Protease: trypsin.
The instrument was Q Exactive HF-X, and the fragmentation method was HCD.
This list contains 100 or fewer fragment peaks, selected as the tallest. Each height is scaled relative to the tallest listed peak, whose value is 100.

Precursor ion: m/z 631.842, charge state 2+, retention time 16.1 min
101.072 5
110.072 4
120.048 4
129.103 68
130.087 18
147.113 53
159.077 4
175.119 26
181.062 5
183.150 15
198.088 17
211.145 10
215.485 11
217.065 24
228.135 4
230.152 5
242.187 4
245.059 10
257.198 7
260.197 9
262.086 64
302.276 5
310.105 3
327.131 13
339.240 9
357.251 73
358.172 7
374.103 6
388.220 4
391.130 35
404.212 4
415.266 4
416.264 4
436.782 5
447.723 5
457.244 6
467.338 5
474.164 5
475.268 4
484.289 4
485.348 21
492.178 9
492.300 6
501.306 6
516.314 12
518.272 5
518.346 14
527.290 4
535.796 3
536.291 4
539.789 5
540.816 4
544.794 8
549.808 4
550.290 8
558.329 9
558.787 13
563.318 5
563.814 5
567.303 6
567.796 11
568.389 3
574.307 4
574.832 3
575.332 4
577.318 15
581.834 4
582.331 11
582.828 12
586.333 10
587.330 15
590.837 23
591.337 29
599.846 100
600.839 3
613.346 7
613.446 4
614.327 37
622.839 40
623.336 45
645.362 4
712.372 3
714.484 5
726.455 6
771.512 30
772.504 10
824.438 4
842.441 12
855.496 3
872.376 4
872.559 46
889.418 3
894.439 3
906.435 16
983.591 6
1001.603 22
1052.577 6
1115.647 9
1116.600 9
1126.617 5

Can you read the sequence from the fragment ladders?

The precursor appears at m/z 631.842 with charge 2+; its neutral mass is 1261.669 Da.

Reading the y ions from the C-terminus, with water plus a proton (19.018) as the start:
y1 147.113: +128.095 = K
y2 260.197: +113.084 = L/I
y3 357.251: +97.054 = P
y4 485.348: +128.097 = K
y5 613.446: +128.098 = K
y6 714.484: +101.038 = T
y7 771.512: +57.028 = G
y8 872.559: +101.047 = T
y9 1001.603: +129.044 = E
y10 1115.647: +114.044 = N
Between the last y ion and the whole peptide (MH+): 147.03 = M(+15.99)

Start at 1.007 (a proton) and follow the b series from the N-terminus:
b2 262.086: +261.079 = a gap consistent with C(+57.02) + T, or M(+15.99) + N
b3 391.130: +129.044 = E
b4 492.178: +101.048 = T
b? 906.435: +414.257 = residues not identified by this step
From the final b ion to the whole peptide (MH+ minus water): 338.23 = residues not identified by this step

Peptide matched to the spectrum: M[+15.9949]NETGTKKPIK, computed mass 1261.670 Da. These steps cannot tell L from I.

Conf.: 0.99
Fragment ions:
mz,ion
147.113,y1 +K
260.197,y2 +I
357.251,y3 +P
485.348,y4 +K
613.446,y5 +K
714.484,y6 +T
771.512,y7 +G
872.559,y8 +T
436.782,y8^2+
1001.603,y9 +E
501.306,y9^2+
1115.647,y10 +N
558.329,y10^2+
262.086,b2 +M[+15.9949]N
391.130,b3 +E
492.178,b4 +T
906.435,b8
558.787,b10^2+ +PI
129.103,y1-H2O
130.087,y1-NH3
242.187,y2-H2O
339.240,y3-H2O
467.338,y4-H2O
983.591,y9-H2O
492.300,y9-H2O^2+
549.808,y10-NH3^2+
198.088,b2-CH4SO
245.059,b2-NH3
327.131,b3-CH4SO
374.103,b3-NH3
474.164,b4-H2O
842.441,b8-CH4SO
889.418,b8-NH3
1052.577,b10-CH4SO
120.048,a1
599.846,parent-CH4SO^2+
622.839,parent-H2O^2+
623.336,parent-NH3^2+
159.077,internal TG
183.150,internal PI-CO
211.145,internal PI
230.152,internal TK
257.198,internal KK
388.220,internal TGTK
415.266,internal GTKK